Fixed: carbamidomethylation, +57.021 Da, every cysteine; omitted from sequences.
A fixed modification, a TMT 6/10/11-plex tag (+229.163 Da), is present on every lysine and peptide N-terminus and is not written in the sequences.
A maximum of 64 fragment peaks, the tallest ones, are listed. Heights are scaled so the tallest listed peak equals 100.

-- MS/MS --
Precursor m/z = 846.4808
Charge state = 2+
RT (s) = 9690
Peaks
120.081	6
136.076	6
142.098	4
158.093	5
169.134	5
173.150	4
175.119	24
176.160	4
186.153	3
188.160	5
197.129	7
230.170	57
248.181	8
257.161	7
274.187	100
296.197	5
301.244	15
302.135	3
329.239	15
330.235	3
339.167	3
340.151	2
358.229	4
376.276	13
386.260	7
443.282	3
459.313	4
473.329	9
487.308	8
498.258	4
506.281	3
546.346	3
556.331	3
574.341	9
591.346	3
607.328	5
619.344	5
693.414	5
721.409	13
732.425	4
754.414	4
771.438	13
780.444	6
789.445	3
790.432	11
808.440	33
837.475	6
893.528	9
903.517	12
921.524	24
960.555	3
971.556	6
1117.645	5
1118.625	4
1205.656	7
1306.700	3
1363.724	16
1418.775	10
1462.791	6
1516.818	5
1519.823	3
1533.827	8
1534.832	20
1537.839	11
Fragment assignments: 120.081 -> F immonium, 158.093 -> y1-NH3, 169.134 -> int. PV-CO, 175.119 -> y1, 197.129 -> int. PV, 230.170 -> whole tag, 257.161 -> y2-NH3, 274.187 -> y2, 296.197 -> int. PVV, 301.244 -> a1, 302.135 -> int. VSD, 329.239 -> b1, 386.260 -> b2, 459.313 -> a3, 487.308 -> b3, 498.258 -> int. PVVSD, 546.346 -> a4, 556.331 -> b4-H2O, 574.341 -> b4, 693.414 -> a5, 721.409 -> b5, 754.414 -> y7-NH3, 771.438 -> y7, 780.444 -> a6, 790.432 -> b6-H2O, 808.440 -> b6, 837.475 -> precursor-H2O++, 893.528 -> a7, 903.517 -> b7-H2O, 921.524 -> b7, 971.556 -> y9, 1117.645 -> b9, 1118.625 -> y10, 1205.656 -> y11, 1306.700 -> y12, 1363.724 -> y13, 1418.775 -> b12
Best match: VGTSFSIPVVSDVR, 99%
Modifications: only the fixed ones; Bonds covered: 10 of 13; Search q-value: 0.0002; Protein: Ribosomal RNA small subunit methyltransferase NEP1 (EMG1, Q92979); Position in protein: 174-187

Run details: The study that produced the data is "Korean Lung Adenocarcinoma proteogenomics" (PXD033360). Sample source (organism): Homo sapiens. Experimental condition: material: lung tissue; clinical group: never-smoker lung adenocarcinoma without EGFR or ALK alteration; extract: tryptic peptides, high-pH reversed-phase fraction, global proteome; fraction: 13. Digestion protease: trypsin. The peptide ions were fragmented by HCD; the mass spectrometer was Q Exactive.